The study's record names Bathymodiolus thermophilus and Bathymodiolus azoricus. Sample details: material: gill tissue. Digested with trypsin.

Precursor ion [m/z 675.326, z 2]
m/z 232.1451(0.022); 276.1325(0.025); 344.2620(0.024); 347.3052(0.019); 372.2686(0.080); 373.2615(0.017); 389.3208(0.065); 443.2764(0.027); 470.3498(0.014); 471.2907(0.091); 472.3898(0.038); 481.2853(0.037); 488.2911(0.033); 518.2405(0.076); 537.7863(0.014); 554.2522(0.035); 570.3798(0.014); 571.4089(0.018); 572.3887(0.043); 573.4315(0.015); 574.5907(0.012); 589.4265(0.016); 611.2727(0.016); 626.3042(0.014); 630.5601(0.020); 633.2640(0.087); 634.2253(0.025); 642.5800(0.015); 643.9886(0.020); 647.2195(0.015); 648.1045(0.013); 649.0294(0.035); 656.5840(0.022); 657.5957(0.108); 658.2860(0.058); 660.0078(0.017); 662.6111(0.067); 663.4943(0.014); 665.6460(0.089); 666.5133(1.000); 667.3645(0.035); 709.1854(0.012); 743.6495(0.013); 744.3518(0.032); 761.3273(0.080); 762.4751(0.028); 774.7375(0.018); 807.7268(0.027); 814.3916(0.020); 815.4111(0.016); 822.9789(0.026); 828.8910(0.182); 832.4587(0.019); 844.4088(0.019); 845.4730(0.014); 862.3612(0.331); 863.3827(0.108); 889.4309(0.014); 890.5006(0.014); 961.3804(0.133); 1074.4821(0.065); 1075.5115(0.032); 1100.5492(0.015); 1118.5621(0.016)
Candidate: QFIVTQDGNN[Deamidated]GR (85%) / QFIVTQDGN[Deamidated]NGR (10%)
The doubt is over which residue is modified.
Mods: deamidation on N10
Elemental formula: C56H88N18O21
Monoisotopic mass: 1348.6371 Da
Intensity explained: 22%
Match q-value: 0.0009
Precursor neutral mass: 1348.637 Da
Stretches of unproven order: I3-V4, N9-N10, G11-R12
What each peak is (best match): y(2) = 232.1451, b(2) = 276.1325, b(4) = 488.2911, y(5) = 518.2405, y(11)^2 = 611.2727, y(6) = 633.2640, y(7) = 761.3273, b(7)-H2O = 814.3916, b(7)-NH3 = 815.4111, y(8) = 862.3612, b(8) = 889.4309, y(10) = 1074.4821